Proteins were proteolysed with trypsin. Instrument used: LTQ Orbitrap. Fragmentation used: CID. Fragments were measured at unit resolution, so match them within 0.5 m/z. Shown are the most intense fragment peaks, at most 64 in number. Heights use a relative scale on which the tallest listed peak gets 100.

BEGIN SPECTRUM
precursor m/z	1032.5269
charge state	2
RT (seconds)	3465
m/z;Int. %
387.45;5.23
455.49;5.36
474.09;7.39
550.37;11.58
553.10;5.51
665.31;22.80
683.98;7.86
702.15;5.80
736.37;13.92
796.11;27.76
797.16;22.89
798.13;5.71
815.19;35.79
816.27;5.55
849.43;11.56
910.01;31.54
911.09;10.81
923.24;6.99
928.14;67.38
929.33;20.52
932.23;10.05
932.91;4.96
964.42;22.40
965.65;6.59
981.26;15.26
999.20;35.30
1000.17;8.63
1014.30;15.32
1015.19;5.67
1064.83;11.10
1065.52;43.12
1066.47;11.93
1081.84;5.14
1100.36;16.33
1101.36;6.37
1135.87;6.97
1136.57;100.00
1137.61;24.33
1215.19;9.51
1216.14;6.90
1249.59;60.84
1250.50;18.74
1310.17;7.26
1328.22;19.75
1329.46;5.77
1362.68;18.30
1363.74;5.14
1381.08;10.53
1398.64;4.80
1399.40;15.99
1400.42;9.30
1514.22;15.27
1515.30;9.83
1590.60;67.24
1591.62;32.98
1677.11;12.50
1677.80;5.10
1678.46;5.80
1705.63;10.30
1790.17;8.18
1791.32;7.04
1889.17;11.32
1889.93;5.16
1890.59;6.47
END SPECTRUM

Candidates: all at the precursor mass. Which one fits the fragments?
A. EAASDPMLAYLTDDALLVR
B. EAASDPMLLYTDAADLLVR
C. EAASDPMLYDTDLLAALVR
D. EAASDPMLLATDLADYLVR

Choice D, EAASDPMLLATDLADYLVR.

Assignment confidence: 0.99
Annotated peaks: 474.09 [b5], 550.37 [y4], 553.10 [b6-H2O], 665.31 [y5], 683.98 [b7-H2O], 702.15 [b7], 736.37 [y6], 796.11 [y14 2+], 815.19 [b8], 816.27 [b8 M+1], 849.43 [y7], 923.24 [y17-H2O 2+], 928.14 [b9], 929.33 [b9 M+1], 932.23 [y17 2+], 964.42 [y8], 981.26 [b10-H2O], 999.20 [b10], 1000.17 [b10 M+1], 1065.52 [y9], 1066.47 [y9 M+1], 1100.36 [b11], 1101.36 [b11 M+1], 1136.57 [y10], 1137.61 [y10 M+1], 1215.19 [b12], 1216.14 [b12 M+1], 1249.59 [y11], 1250.50 [y11 M+1], 1362.68 [y12], 1363.74 [y12 M+1], 1399.40 [b14], 1400.42 [b14 M+1], 1590.60 [y14], 1591.62 [y14 M+1], 1677.80 [b16], 1705.63 [y15]